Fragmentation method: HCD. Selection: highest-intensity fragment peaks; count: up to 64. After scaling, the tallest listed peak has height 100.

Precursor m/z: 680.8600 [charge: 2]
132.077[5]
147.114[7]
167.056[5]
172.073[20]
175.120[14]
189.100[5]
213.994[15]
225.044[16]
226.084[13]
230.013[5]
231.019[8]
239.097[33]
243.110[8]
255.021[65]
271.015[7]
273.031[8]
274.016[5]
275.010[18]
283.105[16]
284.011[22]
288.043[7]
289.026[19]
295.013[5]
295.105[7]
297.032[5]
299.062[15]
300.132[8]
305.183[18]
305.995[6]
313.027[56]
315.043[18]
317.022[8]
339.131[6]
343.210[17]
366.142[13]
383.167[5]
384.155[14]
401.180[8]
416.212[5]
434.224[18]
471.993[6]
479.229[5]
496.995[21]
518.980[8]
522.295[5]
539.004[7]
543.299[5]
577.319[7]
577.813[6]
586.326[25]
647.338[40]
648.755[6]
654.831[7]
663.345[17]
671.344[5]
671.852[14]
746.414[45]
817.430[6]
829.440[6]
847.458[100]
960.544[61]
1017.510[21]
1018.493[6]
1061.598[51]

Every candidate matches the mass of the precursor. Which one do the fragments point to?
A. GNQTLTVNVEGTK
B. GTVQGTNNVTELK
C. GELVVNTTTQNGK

A
b and y ions matched: 11 for A, 2 for B and 1 for C.

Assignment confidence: very strong
Annotated peaks: y1 (147.114), b2 (172.073), int NQ (243.110), b3-NH3 (283.105), b3 (300.132), y3 (305.183), b4-H2O (383.167), b4-NH3 (384.155), b4 (401.180), y4-H2O (416.212), y4 (434.224), y10-H2O^2 (522.295), y11-H2O^2 (586.326), y6 (647.338), parent-H2O^2 (671.852), y7 (746.414), y8-H2O (829.440), y8 (847.458), y9 (960.544), y10 (1061.598)